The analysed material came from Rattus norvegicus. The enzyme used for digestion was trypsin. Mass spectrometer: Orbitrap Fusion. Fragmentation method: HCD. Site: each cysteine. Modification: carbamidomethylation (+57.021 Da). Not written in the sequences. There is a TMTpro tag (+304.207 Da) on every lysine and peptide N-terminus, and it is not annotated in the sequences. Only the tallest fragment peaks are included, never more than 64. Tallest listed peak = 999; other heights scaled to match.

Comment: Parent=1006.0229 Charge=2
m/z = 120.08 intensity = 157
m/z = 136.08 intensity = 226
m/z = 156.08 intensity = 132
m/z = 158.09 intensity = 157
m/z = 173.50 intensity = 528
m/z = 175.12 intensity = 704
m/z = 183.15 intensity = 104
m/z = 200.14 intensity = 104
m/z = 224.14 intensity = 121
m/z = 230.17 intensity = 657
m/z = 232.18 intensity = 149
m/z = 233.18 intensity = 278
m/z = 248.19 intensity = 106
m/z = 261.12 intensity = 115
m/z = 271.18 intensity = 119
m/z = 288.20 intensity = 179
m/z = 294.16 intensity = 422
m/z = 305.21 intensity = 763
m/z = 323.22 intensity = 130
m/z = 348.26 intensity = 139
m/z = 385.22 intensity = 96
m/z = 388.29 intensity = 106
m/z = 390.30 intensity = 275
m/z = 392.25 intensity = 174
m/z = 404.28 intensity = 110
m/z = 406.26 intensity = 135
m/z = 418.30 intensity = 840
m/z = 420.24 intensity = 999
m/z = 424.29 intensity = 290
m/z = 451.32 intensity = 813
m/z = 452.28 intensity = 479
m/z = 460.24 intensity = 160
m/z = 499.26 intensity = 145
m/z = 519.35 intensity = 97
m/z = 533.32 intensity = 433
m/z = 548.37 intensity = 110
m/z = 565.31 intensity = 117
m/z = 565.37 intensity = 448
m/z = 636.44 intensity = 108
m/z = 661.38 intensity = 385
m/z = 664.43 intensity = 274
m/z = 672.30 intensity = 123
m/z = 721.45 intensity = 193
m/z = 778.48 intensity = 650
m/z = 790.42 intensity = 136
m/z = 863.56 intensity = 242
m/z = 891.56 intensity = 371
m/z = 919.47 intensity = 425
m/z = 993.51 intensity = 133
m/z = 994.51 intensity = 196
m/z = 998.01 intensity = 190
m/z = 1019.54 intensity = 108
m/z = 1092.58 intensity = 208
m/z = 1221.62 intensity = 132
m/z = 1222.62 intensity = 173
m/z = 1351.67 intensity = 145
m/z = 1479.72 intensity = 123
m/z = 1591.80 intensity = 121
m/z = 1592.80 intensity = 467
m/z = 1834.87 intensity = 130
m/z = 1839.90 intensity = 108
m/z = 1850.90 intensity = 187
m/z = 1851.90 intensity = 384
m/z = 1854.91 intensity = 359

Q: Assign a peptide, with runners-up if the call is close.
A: DLQEEVSNLYNNIR 0.99

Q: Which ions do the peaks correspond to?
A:
- 175.12: y1
- 288.20: y2
- 993.51: y8
- 1092.58: y9
- 1221.62: y10
- 1591.80: y13
- 420.24: b1
- 533.32: b2
- 661.38: b3
- 790.42: b4
- 919.47: b5
- 158.09: y1-17
- 271.18: y2-17
- 385.22: y3-17
- 499.26: y4-17
- 392.25: a1
- 136.08: immonium Y
- 305.21: tag ion
- 1222.62: y10 13C

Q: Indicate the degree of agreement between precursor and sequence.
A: -1.5 ppm, based on a calculated m/z of 1006.0244.

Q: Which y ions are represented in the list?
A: y1, y2, y8, y9, y10 and y13.

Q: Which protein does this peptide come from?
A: E3 UFM1-protein ligase 1 (Ufl1, B2GV24), residues 538 to 551 (shared; other genes: 1).